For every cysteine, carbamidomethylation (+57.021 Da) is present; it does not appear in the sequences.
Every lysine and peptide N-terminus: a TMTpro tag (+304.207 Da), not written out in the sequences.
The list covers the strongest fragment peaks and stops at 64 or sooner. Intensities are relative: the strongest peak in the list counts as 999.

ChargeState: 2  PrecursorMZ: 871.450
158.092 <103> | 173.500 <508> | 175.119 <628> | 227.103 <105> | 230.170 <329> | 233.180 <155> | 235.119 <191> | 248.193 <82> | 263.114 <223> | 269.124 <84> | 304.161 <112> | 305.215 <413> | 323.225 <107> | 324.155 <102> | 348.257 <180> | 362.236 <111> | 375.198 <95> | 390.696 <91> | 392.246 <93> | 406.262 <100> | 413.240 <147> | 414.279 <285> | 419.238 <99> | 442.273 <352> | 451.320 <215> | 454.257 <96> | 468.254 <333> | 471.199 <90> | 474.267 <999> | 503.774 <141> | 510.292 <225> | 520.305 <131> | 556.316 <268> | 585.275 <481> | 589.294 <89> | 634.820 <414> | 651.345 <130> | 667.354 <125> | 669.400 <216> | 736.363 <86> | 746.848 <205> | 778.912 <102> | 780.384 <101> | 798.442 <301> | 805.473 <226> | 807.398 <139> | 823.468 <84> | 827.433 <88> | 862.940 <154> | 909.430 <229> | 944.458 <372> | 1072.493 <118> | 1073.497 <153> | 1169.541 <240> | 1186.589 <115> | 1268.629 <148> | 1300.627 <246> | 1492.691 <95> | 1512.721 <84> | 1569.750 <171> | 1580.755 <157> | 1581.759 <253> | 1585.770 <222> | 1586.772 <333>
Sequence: HNLEHAFDVAER
Estimated probability: 99%
Modifications: only the fixed ones; Chemical formula: C70[13C]7H117N21[15N]2O23; Theoretical neutral mass: 1740.8868 Da; Cleavages seen: 11 of 11; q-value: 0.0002; Observed mass: 1740.885 Da; Order not shown by the fragments: none
Assignments: y1-NH3 158.092, y1 175.119, y2 304.161, whole tag 305.215, y3 375.198, a1 414.279, b1 442.273, int HAFD 471.199, y4 474.267, b6(2+) 503.774, b2 556.316, y5 589.294, b8(2+) 634.820, b3 669.400, y6 736.363, b4 798.442, y7 807.398, precursor-NH3(2+) 862.940, y8 944.458, y9 1073.497, y10 1186.589, b8 1268.629, y11 1300.627

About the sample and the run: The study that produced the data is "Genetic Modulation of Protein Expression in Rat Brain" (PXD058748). organism=Rattus norvegicus. The digestion used trypsin. Recorded with HCD fragmentation (instrument: Orbitrap Fusion).